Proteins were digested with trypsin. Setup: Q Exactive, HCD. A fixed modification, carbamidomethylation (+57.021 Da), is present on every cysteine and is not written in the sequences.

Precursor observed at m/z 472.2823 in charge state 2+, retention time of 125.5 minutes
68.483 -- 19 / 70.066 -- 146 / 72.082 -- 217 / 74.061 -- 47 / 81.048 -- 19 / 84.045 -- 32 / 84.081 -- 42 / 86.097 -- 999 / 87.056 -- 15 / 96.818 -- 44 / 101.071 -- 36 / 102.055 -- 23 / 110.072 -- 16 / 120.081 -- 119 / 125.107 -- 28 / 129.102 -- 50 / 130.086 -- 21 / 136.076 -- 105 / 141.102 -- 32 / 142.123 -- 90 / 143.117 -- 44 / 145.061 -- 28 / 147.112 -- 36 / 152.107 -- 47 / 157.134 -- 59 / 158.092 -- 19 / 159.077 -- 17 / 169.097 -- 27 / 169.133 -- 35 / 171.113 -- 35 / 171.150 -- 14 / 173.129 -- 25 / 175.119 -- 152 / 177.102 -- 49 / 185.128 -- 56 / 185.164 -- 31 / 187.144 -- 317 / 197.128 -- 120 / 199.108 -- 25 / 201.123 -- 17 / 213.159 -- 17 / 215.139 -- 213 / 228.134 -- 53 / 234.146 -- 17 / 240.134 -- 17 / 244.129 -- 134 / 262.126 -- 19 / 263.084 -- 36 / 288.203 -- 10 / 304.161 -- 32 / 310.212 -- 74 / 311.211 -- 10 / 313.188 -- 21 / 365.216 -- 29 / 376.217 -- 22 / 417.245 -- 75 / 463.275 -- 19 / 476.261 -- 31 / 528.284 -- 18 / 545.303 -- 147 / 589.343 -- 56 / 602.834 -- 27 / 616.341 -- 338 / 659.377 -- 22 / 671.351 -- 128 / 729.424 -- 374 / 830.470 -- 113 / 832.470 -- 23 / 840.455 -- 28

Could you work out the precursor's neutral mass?
M = (m/z − 1.00728) × 2 = 942.550 Da.

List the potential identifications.
LTLAQLER 99%

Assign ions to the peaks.
y1 +R at 175.119 | y2 +E at 304.161 | y3 +L at 417.245 | y4 +Q at 545.303 | y5 +A at 616.341 | y6 +L at 729.424 | y6^2 at 365.216 | y7 +T at 830.470 | b2 +LT at 215.139 | y1-17 at 158.092 | b2-18 at 197.128 | b3-18 at 310.212 | a2 at 187.144 | p-18^2 at 463.275 | internal LA-28 at 157.134 | internal LA at 185.128 | internal LAQ at 313.188 | imm. T at 74.061 | imm. E-18 at 84.045 | imm. L/I at 86.097 | imm. Q at 101.071 | imm. E at 102.055

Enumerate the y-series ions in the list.
y1, y2, y3, y4, y5, y6 and y7.

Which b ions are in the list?
b2.

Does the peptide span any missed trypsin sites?
Count: 0.

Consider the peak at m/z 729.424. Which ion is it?
m/z 729.424 represents y6, namely the last 6 residues (LAQLER), charge 1+.